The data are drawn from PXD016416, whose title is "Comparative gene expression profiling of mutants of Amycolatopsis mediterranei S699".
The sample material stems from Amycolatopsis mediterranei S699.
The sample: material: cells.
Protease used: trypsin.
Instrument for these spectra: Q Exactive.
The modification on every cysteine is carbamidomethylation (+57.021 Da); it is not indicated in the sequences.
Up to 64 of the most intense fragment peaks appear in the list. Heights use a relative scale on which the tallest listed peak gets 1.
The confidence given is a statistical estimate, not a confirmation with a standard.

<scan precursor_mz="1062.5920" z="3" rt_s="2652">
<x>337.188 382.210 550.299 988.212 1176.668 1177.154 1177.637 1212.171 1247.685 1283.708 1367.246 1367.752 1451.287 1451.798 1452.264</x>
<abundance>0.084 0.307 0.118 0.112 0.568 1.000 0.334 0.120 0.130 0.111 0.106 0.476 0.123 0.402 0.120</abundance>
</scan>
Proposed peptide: AAAAPAPAAAAPAAAAAPAAPAARPAAAVSPELAALR (confidence 60%)
Precursor neutral mass: 3184.754 Da
Assignments: y26²⁺ (1176.668) | y27²⁺ (1212.171) | y28²⁺ (1247.685) | y31²⁺ (1367.246) | y33²⁺ (1451.287) | b5 (382.210) | b7 (550.299) | int. APAP (337.188) | y33²⁺+i (1451.798)